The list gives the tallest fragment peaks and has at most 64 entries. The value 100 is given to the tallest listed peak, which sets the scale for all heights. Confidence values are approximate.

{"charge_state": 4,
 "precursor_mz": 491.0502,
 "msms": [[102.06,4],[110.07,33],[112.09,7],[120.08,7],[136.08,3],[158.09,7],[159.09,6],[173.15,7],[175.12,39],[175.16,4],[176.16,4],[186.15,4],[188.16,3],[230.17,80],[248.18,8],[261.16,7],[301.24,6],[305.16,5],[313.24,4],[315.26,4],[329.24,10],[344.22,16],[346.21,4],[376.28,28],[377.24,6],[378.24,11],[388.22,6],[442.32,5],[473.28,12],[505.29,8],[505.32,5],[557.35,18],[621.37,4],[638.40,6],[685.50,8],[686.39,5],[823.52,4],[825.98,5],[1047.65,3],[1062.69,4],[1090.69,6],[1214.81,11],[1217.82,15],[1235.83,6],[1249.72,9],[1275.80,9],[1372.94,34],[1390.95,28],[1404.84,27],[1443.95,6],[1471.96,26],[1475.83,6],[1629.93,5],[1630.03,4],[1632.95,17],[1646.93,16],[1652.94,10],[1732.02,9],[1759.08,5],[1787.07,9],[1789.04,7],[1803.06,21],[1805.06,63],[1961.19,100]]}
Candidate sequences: {"(+229.16)-VIDEAK(+229.16)K(+229.16)WER": 0.99}
Modifications: a TMT 6/10/11-plex tag on the N-terminus, a TMT 6/10/11-plex tag on K6 and a TMT 6/10/11-plex tag on K7
Chemical formula: C81[13C]12H152N19[15N]3O23
Calculated monoisotopic mass: 1960.1714 Da
Precursor mass error: +0.1 ppm
Backbone bonds with an ion: 5 of 9
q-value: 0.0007
Protein match: Golgin subfamily B member 1 (GOLGB1, Q14789)
Residues: 2204-2213
Taxon: Homo sapiens
Order not shown by the fragments: A5-E9
Interpreted peaks: E immonium = 102.06; R-NH3 immonium = 112.09; y1-NH3 = 158.09; W immonium = 159.09; y1 = 175.12; tag ion = 230.17; a1 = 301.24; b1 = 329.24; b2 = 442.32; b3 = 557.35; y6 2+ = 638.40; b4 = 686.39; y6 = 1275.80; y7 = 1404.84; y9 = 1632.95; a9 = 1759.08; b9 = 1787.07; parent = 1961.19

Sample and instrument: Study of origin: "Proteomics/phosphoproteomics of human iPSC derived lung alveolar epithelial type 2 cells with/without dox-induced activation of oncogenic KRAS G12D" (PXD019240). In terms of species, the sample is from Homo sapiens. The sample: strain: iPSC line with NKX2-1 GFP and SFTPC tdTomato reporters; material: iPSC-derived alveolar epithelial type 2 cells; genotype: doxycycline-inducible KRAS G12D in AAVS1; extract: whole proteome; tmt mix: doxycycline vs vehicle. Peptides were generated by digestion with trypsin. Acquisition instrument: Q Exactive HF-X. Where isotope peaks gave a fragment's charge, it was converted to its singly charged m/z.